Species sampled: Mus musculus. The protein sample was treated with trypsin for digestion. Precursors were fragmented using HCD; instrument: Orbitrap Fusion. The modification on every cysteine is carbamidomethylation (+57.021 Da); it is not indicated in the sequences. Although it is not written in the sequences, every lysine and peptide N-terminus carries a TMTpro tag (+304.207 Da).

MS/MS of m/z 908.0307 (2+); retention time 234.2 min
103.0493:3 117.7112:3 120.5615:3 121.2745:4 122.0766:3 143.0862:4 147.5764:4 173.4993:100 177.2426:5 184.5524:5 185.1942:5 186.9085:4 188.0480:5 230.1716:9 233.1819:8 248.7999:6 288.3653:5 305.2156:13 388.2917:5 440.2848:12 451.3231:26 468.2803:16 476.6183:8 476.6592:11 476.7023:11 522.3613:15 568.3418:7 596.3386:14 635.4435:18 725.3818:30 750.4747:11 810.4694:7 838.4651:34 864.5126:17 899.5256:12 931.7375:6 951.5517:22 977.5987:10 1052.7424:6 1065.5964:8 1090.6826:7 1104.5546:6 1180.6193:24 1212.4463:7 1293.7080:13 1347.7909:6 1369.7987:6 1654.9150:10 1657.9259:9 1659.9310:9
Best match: YQELINDIAK (high)
Modifications: only the fixed ones
Calculated monoisotopic mass: 1814.0435 Da
Explained intensity: 54%
Neutral mass: 1814.047 Da
Fragment annotation: 451.3231 = y1, 522.3613 = y2, 635.4435 = y3, 750.4747 = y4, 864.5126 = y5, 977.5987 = y6, 1090.6826 = y7, 1347.7909 = y9, 468.2803 = b1, 596.3386 = b2, 725.3818 = b3, 838.4651 = b4, 951.5517 = b5, 1065.5964 = b6, 1180.6193 = b7, 1293.7080 = b8, 440.2848 = a1, 568.3418 = a2, 810.4694 = a4, 899.5256 = precursor-NH3(2+), 305.2156 = tag ion